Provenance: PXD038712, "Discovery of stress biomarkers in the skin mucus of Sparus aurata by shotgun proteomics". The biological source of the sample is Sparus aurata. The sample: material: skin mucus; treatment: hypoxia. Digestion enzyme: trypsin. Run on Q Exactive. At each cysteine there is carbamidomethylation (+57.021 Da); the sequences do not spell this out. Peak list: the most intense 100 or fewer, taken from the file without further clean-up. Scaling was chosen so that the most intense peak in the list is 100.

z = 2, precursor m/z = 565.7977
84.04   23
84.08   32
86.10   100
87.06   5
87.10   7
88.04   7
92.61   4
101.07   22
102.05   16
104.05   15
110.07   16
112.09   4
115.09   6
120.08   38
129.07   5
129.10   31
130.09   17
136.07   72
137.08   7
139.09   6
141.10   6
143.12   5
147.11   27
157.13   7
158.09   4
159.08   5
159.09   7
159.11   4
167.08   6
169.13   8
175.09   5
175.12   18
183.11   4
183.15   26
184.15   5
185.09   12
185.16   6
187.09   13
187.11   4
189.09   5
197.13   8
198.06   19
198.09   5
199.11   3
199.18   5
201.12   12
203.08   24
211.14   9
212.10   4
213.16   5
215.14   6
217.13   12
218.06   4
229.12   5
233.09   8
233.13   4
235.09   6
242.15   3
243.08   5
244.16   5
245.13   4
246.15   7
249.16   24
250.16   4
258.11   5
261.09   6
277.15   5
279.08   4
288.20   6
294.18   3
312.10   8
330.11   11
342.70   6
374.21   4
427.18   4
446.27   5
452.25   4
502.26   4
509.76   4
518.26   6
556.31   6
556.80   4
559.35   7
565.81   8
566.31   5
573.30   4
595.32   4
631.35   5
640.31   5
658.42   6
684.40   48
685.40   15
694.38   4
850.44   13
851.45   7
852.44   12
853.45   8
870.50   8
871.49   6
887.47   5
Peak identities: 86.10 -> immonium L/I; 684.40 -> y6; 84.04 -> immonium E-H2O; 175.12 -> y1; 102.05 -> a1; 685.40 -> y6 isotope; 104.05 -> immonium M; 330.11 -> b3-H2O; 870.50 -> y8; 233.09 -> a2; 246.15 -> y2; 87.10 -> immonium L/I isotope; 342.70 -> y6++; 871.49 -> y8 isotope; 261.09 -> b2; 243.08 -> b2-H2O; 158.09 -> y1-NH3; 112.09 -> immonium R-NH3; 294.18 -> y5++
Rank 1: EMSVPVLEAR (0.99)
Modifications: none
Theoretical neutral mass: 1129.5801 Da
Intensity explained: 29%
Cleavages seen: 5 of 9
Source protein: Delta-1-pyrroline-5-carboxylate synthase (ALDH18A1, A0A671WVP4)
Neutral mass: 1129.581 Da